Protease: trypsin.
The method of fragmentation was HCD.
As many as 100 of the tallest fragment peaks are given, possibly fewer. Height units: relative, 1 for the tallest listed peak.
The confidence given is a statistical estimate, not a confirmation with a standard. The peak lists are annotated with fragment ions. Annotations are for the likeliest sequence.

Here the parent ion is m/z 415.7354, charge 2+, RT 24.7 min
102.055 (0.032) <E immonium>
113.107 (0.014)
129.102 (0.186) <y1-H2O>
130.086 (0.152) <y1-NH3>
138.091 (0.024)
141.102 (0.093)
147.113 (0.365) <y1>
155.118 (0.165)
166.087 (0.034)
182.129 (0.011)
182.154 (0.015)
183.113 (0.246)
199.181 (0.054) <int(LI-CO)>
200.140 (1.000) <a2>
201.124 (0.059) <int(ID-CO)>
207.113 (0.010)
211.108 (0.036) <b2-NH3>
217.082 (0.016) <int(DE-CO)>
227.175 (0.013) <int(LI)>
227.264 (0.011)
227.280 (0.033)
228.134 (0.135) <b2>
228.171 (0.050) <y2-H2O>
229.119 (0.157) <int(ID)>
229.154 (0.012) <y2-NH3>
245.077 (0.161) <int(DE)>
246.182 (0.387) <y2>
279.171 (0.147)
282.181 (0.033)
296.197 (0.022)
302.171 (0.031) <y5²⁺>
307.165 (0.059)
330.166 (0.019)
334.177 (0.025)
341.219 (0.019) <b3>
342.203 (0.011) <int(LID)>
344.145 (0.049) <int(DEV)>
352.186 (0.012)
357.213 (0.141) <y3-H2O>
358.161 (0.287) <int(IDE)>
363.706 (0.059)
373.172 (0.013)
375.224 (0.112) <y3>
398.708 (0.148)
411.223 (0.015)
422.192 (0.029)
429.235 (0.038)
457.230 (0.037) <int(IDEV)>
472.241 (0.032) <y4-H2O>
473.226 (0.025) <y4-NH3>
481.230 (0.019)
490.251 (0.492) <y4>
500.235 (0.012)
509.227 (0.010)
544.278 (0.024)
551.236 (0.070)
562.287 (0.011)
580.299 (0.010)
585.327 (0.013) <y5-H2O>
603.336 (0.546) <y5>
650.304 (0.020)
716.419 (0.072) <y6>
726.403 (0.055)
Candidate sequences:
- NLIDEVK | secure, 99%
Modified residues: none
Monoisotopic mass: 829.4545 Da
Share of listed intensity explained: 76%
Observed mass: 829.456 Da
Stretches of unproven order: none